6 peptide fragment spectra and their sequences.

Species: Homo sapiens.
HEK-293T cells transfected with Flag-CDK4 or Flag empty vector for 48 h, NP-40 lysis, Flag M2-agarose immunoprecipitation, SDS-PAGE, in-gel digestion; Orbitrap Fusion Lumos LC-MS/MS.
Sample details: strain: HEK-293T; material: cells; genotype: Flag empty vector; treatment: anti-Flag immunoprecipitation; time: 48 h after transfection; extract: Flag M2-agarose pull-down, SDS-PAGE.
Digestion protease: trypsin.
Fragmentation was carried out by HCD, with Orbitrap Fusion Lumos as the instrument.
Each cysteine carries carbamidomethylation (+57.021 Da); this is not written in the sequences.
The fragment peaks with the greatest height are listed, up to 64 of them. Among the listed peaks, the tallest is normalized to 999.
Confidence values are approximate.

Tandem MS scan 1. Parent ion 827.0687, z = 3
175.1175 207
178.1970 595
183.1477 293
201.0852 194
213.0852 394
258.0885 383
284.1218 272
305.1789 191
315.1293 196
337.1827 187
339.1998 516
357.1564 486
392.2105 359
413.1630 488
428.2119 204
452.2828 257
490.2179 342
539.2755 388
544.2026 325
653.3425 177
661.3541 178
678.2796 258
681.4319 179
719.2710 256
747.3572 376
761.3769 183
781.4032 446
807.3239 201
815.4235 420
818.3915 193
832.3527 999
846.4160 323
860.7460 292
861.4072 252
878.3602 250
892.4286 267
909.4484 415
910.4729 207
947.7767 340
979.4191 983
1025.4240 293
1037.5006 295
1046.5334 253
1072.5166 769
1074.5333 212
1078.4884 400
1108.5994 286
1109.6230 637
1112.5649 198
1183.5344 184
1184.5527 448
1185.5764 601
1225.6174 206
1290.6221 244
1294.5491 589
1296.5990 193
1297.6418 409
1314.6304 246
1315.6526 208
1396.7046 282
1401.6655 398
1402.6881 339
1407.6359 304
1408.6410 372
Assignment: SREDCALFVSELYQELFSASK
How sure: firm
Modifications: only the fixed ones; Formula: C109H167N27O37S; Protein's organism: Homo sapiens; Order not shown by the fragments: S1-A6, E15-L16, A19-K21
Assigned peaks:
b7 832.3527
b8 979.4191
y9 1072.5166
b11 1294.5491
y7 781.4032
y8 909.4484
b9 1078.4884
y12 1401.6655
y5 539.2755
b12 isotope 1408.6410
y4 392.2105
b8++ 490.2179
b12 1407.6359
y8-NH3 892.4286
b6 719.2710
y11 1314.6304
y3 305.1789

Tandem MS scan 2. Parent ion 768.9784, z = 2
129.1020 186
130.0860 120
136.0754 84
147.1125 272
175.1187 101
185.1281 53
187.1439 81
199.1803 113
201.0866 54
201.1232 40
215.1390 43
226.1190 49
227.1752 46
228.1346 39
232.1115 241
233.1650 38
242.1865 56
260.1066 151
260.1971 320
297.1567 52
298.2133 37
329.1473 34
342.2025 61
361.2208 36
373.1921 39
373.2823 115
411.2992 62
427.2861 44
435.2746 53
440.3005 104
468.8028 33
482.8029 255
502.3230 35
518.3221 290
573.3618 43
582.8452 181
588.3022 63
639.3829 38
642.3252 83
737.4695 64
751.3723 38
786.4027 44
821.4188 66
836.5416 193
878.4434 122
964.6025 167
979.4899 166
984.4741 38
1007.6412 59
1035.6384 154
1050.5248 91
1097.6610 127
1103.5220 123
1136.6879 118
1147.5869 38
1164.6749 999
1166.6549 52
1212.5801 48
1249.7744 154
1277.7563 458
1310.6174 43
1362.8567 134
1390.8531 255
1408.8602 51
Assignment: LAVRPLSVQAEILK
How sure: firm
Modifications: none; Formula: C70H125N19O19; Protein's organism: Homo sapiens; Order not shown by the fragments: L1-A2, V3-R4, P5-S7
Assigned peaks:
b11 1164.6749
b12 1277.7563
y2 260.1971
b10++ 518.3221
y1 147.1125
b9++ 482.8029
b13 1390.8531
b8 836.5416
y1-H2O 129.1020
b11++ 582.8452
b9 964.6025
a12 1249.7744
b10 1035.6384
a13 1362.8567
y10 1097.6610
y1-NH3 130.0860
a11 1136.6879
y3 373.2823
internal-IL-CO 199.1803
b4 440.3005
b7 737.4695
a10 1007.6412
y2-H2O 242.1865
internal-AE 201.0866
b2 185.1281
internal-IL 227.1752
y5 573.3618
internal-LS 201.1232
internal-VQ 228.1346
b12++ 639.3829
y4 502.3230
internal-QAE 329.1473

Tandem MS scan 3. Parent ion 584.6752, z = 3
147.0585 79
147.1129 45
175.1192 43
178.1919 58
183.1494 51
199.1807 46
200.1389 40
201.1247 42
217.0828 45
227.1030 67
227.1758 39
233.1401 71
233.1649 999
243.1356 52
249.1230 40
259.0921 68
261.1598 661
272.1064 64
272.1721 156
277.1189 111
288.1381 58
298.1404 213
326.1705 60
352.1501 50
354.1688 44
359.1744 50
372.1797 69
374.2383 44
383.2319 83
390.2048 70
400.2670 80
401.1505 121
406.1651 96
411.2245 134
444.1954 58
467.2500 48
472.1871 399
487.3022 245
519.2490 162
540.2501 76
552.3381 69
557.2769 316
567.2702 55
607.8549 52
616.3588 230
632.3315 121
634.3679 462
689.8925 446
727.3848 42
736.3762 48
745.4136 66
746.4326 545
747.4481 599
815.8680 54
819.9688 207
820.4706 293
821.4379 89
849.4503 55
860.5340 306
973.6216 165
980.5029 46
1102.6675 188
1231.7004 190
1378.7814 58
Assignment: IFLFEELLLFSKPR
How sure: firm
Modifications: none; Formula: C87H134N18O20; Protein's organism: Homo sapiens; Order not shown by the fragments: none
Assigned peaks:
a2 233.1649
b2 261.1598
y6 747.4481
y12++ 746.4326
y5 634.3679
y11++ 689.8925
y7 860.5340
y13++ isotope 820.4706
y4 487.3022
y10++ 616.3588
y13++ 819.9688
y10 1231.7004
y9 1102.6675
y8 973.6216
internal-LFEE 519.2490
y2 272.1721
internal-FE 277.1189
y3 400.2670
internal-LFE 390.2048
internal-EEL 372.1797
internal-EE 259.0921
y11 1378.7814
internal-EL 243.1356
internal-LL-CO 199.1807
internal-EEL-H2O 354.1688
b3 374.2383
y1 175.1192
internal-FE-CO 249.1230
internal-LL 227.1758

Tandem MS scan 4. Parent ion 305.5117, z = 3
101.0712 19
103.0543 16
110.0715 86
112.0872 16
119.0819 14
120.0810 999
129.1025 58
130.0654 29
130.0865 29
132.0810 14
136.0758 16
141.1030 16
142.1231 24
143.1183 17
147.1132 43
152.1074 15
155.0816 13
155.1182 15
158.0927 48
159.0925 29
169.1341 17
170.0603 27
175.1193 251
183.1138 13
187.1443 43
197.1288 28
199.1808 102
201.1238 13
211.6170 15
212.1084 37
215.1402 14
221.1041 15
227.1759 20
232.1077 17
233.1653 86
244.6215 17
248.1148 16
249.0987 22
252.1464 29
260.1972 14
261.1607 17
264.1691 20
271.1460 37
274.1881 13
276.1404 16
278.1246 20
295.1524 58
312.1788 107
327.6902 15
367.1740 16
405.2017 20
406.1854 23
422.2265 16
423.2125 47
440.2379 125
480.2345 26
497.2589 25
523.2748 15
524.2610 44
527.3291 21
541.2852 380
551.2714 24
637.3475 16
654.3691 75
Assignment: FLLTQHR
How sure: firm
Modifications: none; Formula: C42H67N13O10; Protein's organism: Homo sapiens; Order not shown by the fragments: F1-L2
Assigned peaks:
immonium F 120.0810
y4 541.2852
y1 175.1193
y3 440.2379
y2 312.1788
internal-LL-CO 199.1808
immonium H 110.0715
a2 233.1653
y5 654.3691
y2-NH3 295.1524
y1-NH3 158.0927
y3-NH3 423.2125
y4-NH3 524.2610
internal-LT-CO 187.1443
y3-NH3++ 212.1084
y4++ 271.1460
internal-LT-H2O 197.1288
internal-LL 227.1759
immonium Q 101.0712
b2 261.1607
y5-NH3 637.3475
y3-H2O 422.2265
immonium R-NH3 112.0872
internal-TQH 367.1740
y5++ 327.6902
y4-H2O 523.2748
internal-LT 215.1402

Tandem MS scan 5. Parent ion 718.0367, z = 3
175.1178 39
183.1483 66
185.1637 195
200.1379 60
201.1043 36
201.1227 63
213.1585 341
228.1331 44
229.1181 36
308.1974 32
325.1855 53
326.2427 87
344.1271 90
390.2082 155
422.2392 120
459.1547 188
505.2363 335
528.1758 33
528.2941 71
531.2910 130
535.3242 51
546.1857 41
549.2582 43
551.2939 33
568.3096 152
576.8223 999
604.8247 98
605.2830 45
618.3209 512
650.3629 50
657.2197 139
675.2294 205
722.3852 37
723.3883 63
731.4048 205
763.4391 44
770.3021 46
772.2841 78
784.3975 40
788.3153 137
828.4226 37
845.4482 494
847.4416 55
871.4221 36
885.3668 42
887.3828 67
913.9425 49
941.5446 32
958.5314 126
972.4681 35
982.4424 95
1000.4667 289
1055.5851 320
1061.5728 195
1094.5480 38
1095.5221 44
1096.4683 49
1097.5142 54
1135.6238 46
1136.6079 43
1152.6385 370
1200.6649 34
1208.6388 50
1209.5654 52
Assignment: LVLPMDDSEPPLNLLDNTR
How sure: firm
Modifications: none; Formula: C93H154N24O32S; Protein's organism: Homo sapiens; Order not shown by the fragments: L1-V2, P4-D7, N17-T18
Assigned peaks:
y10++ 576.8223
y5 618.3209
y7 845.4482
y10 1152.6385
b2 213.1585
y4 505.2363
y9 1055.5851
b9 1000.4667
y6 731.4048
internal-PMDDSE 675.2294
a2 185.1637
internal-PMDD 459.1547
y3 390.2082
y10-NH3++ 568.3096
y8 958.5314
internal-PPLN 422.2392
internal-PMD 344.1271
b3 326.2427
y9++ 528.2941
internal-LD-CO 201.1227
internal-LN-CO 200.1379
b10 1097.5142
internal-PLN 325.1855
internal-PPLNL 535.3242
internal-LN 228.1331
internal-PMDDS 546.1857
b7 784.3975
y1 175.1178
y7-NH3 828.4226
internal-LD 229.1181
b8 871.4221
a9 972.4681
internal-PPL 308.1974

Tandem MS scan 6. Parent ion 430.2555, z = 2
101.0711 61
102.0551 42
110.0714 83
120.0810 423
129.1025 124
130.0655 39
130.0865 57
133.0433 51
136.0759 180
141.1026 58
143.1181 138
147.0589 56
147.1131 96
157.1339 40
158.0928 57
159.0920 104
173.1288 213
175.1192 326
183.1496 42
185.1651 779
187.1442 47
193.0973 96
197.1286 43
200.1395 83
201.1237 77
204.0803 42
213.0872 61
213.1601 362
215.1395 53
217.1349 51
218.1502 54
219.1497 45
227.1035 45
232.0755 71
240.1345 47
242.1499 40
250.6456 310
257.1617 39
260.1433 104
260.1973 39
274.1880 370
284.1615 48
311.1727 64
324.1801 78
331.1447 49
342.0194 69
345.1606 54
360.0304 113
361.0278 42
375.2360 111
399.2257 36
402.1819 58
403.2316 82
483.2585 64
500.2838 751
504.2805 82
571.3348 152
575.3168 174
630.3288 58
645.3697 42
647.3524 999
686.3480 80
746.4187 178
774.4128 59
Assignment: LVFPEVR
How sure: firm
Modifications: none; Formula: C41H66N10O10; Protein's organism: Homo sapiens; Order not shown by the fragments: none
Assigned peaks:
y5 647.3524
a2 185.1651
y4 500.2838
immonium F 120.0810
y2 274.1880
b2 213.1601
y1 175.1192
y4++ 250.6456
y6 746.4187
y3 403.2316
y5++ 324.1801
y4-NH3 483.2585
y5-NH3 630.3288
y1-NH3 158.0928
internal-PE 227.1035
immonium E 102.0551
y2-NH3 257.1617